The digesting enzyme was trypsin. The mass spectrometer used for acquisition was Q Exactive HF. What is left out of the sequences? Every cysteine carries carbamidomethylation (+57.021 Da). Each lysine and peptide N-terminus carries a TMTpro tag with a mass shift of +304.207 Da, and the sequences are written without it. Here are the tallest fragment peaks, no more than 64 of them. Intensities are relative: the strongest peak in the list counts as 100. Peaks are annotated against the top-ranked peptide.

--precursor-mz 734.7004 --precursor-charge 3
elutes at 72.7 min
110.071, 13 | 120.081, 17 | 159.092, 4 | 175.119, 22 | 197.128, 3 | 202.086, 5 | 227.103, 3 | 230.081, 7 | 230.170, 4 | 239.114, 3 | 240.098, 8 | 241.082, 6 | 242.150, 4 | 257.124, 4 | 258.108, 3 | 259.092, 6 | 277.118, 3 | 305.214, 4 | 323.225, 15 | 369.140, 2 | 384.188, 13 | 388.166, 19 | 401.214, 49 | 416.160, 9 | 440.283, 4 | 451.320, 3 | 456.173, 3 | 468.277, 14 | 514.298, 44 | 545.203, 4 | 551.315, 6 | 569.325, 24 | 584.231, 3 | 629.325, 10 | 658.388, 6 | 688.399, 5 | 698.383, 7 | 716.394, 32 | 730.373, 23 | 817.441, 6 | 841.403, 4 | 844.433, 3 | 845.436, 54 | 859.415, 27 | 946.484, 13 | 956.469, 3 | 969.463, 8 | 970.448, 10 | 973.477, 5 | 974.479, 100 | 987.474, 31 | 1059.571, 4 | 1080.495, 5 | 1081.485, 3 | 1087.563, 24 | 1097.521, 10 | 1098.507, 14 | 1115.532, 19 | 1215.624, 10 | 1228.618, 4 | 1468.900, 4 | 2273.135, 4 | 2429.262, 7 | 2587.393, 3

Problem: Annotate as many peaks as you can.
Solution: imm. F = 120.081; y1 = 175.119; PE internal = 227.103; QE-H2O internal = 240.098; EE-H2O internal = 241.082; IQ internal = 242.150; QQ internal = 257.124; QE internal = 258.108; EE internal = 259.092; FE internal = 277.118; cleaved tag = 305.214; y3-NH3 = 384.188; y3 = 401.214; a1 = 440.283; b1 = 468.277; y4 = 514.298; b2-H2O = 551.315; b2 = 569.325; y5 = 629.325; a3 = 688.399; b3-H2O = 698.383; b3 = 716.394; y6 = 730.373; a4 = 817.441; y7-H2O = 841.403; b4 = 845.436; y7 = 859.415; a5 = 946.484; b5-H2O = 956.469; y8-H2O = 969.463; y8-NH3 = 970.448; b5 = 974.479; y8 = 987.474; a6 = 1059.571; b6 = 1087.563; y9-H2O = 1097.521; y9-NH3 = 1098.507; y9 = 1115.532; b7 = 1215.624; y10 = 1228.618

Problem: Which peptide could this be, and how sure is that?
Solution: YTFEEIQQETDIPER [very strong]

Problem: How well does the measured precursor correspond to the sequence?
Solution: Error -0.9 ppm vs. calculated m/z 734.7010.

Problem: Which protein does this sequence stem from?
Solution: Cullin-3 (Cul3, B5DF89), residues 611 to 625.

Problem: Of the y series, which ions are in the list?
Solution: y1, y3, y4, y5, y6, y7, y8, y9 and y10.

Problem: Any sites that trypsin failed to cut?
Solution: None were missed.